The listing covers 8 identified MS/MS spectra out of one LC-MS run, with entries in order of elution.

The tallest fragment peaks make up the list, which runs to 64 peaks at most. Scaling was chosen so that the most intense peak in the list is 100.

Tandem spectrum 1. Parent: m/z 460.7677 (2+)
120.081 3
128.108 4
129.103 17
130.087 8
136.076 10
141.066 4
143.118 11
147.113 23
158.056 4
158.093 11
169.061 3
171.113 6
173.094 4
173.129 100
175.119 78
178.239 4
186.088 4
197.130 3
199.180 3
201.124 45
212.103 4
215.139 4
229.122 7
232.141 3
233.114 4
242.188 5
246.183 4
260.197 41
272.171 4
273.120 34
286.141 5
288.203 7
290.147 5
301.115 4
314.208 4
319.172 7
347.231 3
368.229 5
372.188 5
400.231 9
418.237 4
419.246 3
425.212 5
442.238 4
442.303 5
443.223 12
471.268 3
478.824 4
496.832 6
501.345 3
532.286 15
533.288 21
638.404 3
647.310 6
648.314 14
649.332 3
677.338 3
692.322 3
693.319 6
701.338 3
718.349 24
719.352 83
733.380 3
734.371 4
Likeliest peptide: ANPHLQIK
Confidence: almost certain
PTMs: none; Formula: C41H69N13O11; Theoretical neutral mass: 919.5240 Da; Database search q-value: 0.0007; Measured neutral mass: 919.521 Da
Assigned peaks:
  147.113 y1
  260.197 y2
  501.345 y4
  638.404 y5
  368.229 y6(2+)
  186.088 b2
  533.288 b5
  129.103 y1-H2O
  130.087 y1-NH3
  242.188 y2-H2O
  169.061 b2-NH3
  158.093 a2
Probably mixed in: TVADNVSGR (2+, m/z 459.74): y1 175.119, b2 201.124, y2 232.141, y3 319.172, y5 532.286, y6 647.310, y7 718.349

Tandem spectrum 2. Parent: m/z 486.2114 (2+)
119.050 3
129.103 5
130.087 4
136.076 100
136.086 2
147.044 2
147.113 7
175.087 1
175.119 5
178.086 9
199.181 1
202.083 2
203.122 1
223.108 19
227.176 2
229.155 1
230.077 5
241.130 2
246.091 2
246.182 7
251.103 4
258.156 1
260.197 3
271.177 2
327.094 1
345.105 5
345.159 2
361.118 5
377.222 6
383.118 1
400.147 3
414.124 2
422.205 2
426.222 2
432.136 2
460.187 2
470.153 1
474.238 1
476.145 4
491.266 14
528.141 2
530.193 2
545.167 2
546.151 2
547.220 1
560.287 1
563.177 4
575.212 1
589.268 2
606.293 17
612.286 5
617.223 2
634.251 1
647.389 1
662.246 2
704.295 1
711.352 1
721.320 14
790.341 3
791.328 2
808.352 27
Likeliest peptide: YSDDNMVK
Confidence: almost certain
PTMs: none; Formula: C40H62N10O16S; Theoretical neutral mass: 970.4066 Da; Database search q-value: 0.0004; Measured neutral mass: 970.408 Da
Assigned peaks:
  147.113 y1
  246.182 y2
  377.222 y3
  491.266 y4
  606.293 y5
  721.320 y6
  808.352 y7
  251.103 b2
  129.103 y1-H2O
  130.087 y1-NH3
  229.155 y2-NH3
  474.238 y4-NH3
  589.268 y5-NH3
  704.295 y6-NH3
  790.341 y7-H2O
  791.328 y7-NH3
  223.108 a2
  202.083 internal DN-CO
  230.077 internal DN
  246.091 internal NM
  345.105 internal DDN
  345.159 internal NMV
  361.118 internal DNM
  432.136 internal SDDN
  460.187 internal DNMV
  476.145 internal DDNM
  136.076 imm(Y)

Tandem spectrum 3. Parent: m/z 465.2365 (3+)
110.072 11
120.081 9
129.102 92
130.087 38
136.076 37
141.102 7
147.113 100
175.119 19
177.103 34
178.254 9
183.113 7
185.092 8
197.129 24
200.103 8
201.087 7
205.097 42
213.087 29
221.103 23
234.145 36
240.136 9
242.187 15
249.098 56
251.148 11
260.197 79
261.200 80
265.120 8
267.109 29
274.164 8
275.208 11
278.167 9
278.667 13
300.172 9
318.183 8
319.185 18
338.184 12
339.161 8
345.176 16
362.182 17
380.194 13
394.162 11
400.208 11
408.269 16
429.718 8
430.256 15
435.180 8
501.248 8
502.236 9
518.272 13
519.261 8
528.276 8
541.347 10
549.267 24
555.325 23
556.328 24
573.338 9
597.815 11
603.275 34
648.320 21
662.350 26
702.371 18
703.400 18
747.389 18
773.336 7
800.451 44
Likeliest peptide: QLNYQVDEEKK
Confidence: almost certain
PTMs: none; Formula: C60H96N16O22; Theoretical neutral mass: 1392.6885 Da; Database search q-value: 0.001; Measured neutral mass: 1392.688 Da
Assigned peaks:
  147.113 y1
  275.208 y2
  648.320 y5
  747.389 y6
  519.261 b4
  129.102 y1-H2O
  130.087 y1-NH3
  429.718 y7-NH3(2+)
  338.184 b3-H2O
  501.248 b4-H2O
  136.076 imm(Y)

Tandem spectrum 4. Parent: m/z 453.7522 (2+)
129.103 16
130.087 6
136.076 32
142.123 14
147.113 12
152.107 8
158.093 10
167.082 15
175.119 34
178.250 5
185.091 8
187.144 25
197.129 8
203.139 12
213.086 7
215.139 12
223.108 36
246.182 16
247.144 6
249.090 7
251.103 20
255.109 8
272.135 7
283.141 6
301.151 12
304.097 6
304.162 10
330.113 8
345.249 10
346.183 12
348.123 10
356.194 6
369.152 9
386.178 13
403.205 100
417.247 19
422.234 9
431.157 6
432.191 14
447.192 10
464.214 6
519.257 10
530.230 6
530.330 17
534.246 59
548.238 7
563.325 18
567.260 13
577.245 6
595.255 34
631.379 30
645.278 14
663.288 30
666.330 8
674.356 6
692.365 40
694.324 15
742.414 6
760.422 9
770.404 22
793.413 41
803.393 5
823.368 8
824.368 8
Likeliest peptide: LTESMVVK
Confidence: almost certain
PTMs: none; Formula: C39H71N9O13S; Theoretical neutral mass: 905.4892 Da; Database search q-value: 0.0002; Measured neutral mass: 905.490 Da
Assigned peaks:
  147.113 y1
  246.182 y2
  345.249 y3
  563.325 y5
  692.365 y6
  793.413 y7
  215.139 b2
  129.103 y1-H2O
  130.087 y1-NH3
  674.356 y6-H2O
  197.129 b2-H2O
  187.144 a2
Probably mixed in: KGDMYVEMGGNR (3+, m/z 452.87): y1 175.119, b3 301.151, y3 346.183, y4 403.205, b4 432.191, y5 534.246, b5 595.255, y6 663.288, b6 694.324, b7 823.368

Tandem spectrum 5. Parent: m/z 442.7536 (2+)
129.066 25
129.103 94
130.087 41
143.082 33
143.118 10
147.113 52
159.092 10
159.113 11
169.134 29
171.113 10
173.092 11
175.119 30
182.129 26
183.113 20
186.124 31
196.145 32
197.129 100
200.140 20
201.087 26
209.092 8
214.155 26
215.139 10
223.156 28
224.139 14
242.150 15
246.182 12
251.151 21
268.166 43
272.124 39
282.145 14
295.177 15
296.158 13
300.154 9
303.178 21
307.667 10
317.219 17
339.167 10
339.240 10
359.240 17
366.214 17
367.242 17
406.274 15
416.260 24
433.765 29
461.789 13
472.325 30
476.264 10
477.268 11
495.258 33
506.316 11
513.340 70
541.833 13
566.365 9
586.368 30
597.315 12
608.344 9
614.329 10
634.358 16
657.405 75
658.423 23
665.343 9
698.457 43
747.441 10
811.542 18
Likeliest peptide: HITSWLK
Confidence: highly likely
PTMs: none; Formula: C42H65N11O10; Theoretical neutral mass: 883.4916 Da; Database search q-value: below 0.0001; Measured neutral mass: 883.493 Da
Assigned peaks:
  147.113 y1
  634.358 y5
  747.441 y6
  251.151 b2
  129.103 y1-H2O
  130.087 y1-NH3
  223.156 a2
  159.092 imm(W)
Probably mixed in: QIAAELGKPVAVK (3+, m/z 441.94): b2 242.150, y2 246.182, y3 317.219, y5 513.340, y7 698.457, y8 811.542

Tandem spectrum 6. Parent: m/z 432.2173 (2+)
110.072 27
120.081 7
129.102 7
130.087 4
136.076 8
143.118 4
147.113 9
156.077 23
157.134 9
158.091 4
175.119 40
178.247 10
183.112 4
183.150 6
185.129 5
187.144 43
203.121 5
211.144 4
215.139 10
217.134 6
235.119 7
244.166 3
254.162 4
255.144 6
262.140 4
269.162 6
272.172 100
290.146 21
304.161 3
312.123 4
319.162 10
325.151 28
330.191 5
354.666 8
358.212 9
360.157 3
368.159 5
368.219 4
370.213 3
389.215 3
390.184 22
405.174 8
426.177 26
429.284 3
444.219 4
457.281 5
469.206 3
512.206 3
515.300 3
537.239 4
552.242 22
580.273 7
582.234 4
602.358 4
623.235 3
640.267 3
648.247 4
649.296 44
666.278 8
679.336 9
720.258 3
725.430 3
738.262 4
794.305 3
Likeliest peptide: TLPFDDR
Confidence: highly likely
PTMs: none; Formula: C38H58N10O13; Theoretical neutral mass: 862.4185 Da; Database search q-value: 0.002; Measured neutral mass: 862.420 Da
Assigned peaks:
  175.119 y1
  290.146 y2
  405.174 y3
  552.242 y4
  649.296 y5
  325.151 y5(2+)
  215.139 b2
  158.091 y1-NH3
  187.144 a2
  358.212 internal LPF
  360.157 internal PFD
  120.081 imm(F)

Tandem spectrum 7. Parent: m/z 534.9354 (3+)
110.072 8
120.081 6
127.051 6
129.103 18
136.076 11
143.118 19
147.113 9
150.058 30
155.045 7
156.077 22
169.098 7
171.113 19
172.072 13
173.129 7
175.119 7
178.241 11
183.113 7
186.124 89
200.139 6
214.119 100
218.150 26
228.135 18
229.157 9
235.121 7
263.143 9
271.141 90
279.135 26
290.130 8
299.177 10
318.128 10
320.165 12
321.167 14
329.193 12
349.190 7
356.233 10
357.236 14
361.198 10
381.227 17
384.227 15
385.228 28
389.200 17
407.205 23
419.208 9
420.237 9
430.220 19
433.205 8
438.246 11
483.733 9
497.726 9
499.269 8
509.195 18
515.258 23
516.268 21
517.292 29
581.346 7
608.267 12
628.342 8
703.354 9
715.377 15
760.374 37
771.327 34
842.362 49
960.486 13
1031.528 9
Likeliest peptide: GNASEIASIGGFGGHTK
Confidence: highly likely
PTMs: none; Formula: C68H107N21O24; Theoretical neutral mass: 1601.7798 Da; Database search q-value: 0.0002; Measured neutral mass: 1601.784 Da
Assigned peaks:
  147.113 y1
  499.269 y5
  703.354 y7
  760.374 y8
  960.486 y10
  1031.528 y11
  516.268 y11(2+)
  172.072 b2
  129.103 y1-H2O
  155.045 b2-NH3
  110.072 imm(H)
  120.081 imm(F)

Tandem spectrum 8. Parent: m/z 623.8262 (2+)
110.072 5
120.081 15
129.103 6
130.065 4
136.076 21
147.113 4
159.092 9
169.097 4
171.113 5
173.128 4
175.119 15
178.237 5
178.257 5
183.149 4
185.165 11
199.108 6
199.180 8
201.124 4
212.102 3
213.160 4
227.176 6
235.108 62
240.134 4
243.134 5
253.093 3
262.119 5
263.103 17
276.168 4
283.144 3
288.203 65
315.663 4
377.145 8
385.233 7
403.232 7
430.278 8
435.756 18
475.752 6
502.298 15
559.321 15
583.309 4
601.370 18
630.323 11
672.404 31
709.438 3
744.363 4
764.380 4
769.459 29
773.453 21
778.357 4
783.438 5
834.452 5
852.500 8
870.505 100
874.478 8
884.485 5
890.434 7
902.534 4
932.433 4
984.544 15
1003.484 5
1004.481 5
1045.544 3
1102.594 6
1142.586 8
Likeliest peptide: DFNPTAVVDIR
Confidence: almost certain
PTMs: none; Formula: C55H87N15O18; Theoretical neutral mass: 1245.6354 Da; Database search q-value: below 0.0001; Measured neutral mass: 1245.638 Da
Assigned peaks:
  175.119 y1
  288.203 y2
  403.232 y3
  502.298 y4
  601.370 y5
  672.404 y6
  773.453 y7
  870.505 y8
  435.756 y8(2+)
  984.544 y9
  263.103 b2
  377.145 b3
  852.500 y8-H2O
  235.108 a2
  171.113 internal AV
  199.108 internal PT
  212.102 internal NP
  262.119 internal FN
  583.309 internal PTAVVD
  120.081 imm(F)
Probably mixed in: IVALHDGPALDPLEAAIR (3+, m/z 624.35): b2 213.160, y4 430.278, y5 559.321, y7 769.459, b9 874.478, y8 884.485, b11 1102.594

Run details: The sample analysed here came from Moorella thermoacetica ATCC 39073. Experimental condition: strain: ATCC 39073. Protein digestion was performed with trypsin. These are HCD spectra acquired on Orbitrap Fusion Lumos.